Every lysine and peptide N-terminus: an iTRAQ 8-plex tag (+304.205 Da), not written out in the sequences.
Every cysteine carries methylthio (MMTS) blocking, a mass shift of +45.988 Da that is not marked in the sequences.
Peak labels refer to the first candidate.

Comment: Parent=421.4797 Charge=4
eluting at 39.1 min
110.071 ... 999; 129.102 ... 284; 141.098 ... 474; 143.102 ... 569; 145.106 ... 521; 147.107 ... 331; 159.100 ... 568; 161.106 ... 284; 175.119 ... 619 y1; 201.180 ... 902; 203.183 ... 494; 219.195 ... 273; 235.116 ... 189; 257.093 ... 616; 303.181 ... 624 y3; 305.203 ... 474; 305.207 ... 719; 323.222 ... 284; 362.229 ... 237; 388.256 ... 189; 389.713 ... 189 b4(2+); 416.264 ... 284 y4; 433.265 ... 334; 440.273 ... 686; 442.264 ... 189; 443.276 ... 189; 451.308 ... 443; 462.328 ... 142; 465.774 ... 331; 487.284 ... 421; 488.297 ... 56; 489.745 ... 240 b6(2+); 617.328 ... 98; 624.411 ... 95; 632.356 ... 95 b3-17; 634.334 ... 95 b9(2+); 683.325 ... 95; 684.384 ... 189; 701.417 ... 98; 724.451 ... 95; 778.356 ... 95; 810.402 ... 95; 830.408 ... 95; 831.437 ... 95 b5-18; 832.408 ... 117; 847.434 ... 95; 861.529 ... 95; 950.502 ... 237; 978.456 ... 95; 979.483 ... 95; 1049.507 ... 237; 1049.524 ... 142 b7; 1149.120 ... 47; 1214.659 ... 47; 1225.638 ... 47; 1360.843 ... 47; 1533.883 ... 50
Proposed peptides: {"MRGEAEAFAIGAR": "99%"}
Mods: only the fixed ones | Molecular formula: C65[13C]7H119N22[15N]O21S | Matched intensity: 15% | Species: Homo sapiens | Observed mass: 1681.890 Da | Residues whose order the peaks leave open: M1-E4, A5-E6, F8-A9, G11-A12

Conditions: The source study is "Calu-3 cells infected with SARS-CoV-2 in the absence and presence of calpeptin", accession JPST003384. The sample derives from Homo sapiens. Conditions of this sample: strain: Calu-3; material: cells. For digestion, trypsin was used. The instrument used was TripleTOF 5600.